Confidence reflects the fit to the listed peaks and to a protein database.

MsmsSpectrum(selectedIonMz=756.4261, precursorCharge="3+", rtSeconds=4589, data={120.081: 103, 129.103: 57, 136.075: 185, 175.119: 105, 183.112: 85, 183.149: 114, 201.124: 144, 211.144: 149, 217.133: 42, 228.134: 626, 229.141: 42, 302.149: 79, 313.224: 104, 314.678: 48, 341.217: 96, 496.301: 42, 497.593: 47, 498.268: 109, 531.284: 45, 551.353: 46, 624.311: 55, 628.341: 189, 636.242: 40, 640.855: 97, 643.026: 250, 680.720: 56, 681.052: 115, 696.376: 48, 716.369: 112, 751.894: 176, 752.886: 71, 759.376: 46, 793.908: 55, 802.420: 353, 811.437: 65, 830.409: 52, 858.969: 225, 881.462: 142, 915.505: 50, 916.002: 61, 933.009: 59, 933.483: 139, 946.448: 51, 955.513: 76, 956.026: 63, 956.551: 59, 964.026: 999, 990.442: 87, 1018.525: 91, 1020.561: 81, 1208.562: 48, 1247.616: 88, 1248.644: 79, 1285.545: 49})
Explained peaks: 175.119 [y1]; 696.376 [y6]; 881.462 [y8]; 1018.525 [y9]; 1247.616 [y11]; 624.311 [y11++]; 716.369 [y13++]; 751.894 [y14++]; 802.420 [y15++]; 858.969 [y16++]; 915.505 [y17++]; 964.026 [y18++]; 1020.561 [y19++]; 680.720 [y19+++]; 228.134 [b3]; 341.217 [b4]; 551.353 [b6]; 793.908 [y15-NH3++]; 955.513 [y18-NH3++]; 313.224 [a4]; 183.149 [internal LP-CO]; 211.144 [internal LP]; 681.052 [y19+++ M+1]; 916.002 [y17++ M+1]
Possible sequences:
- AGVLPLLTAAITQHGQHADVVR (0.99)
Modified residues: none
Elemental formula: C100H167N31O29
Calculated monoisotopic mass: 2266.2546 Da
Cleavages seen: 12 of 21
Species: Mus musculus
Precursor neutral mass: 2266.256 Da
Order not shown by the fragments: A1-V3, A10-I11, T12-Q13, G15-Q16, H17-V21
Probable co-eluting peptide: VQYLEDTDPFAC[Carbamidomethyl]ANFPEPR, 3+, precursor 757.02. Ions: 498.268 [y4]; 759.376 [y6]; 830.409 [y7]; 990.442 [y8]

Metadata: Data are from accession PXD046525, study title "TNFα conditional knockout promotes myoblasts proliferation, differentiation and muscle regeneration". Organism: Mus musculus. Conditions of this sample: material: primary myoblasts; genotype: floxed control (Tnf flox); time: 2 days differentiation; extract: cytoplasmic protein fraction. Digested with trypsin. The mass spectrometer used was Orbitrap Exploris 480, with HCD as the fragmentation method.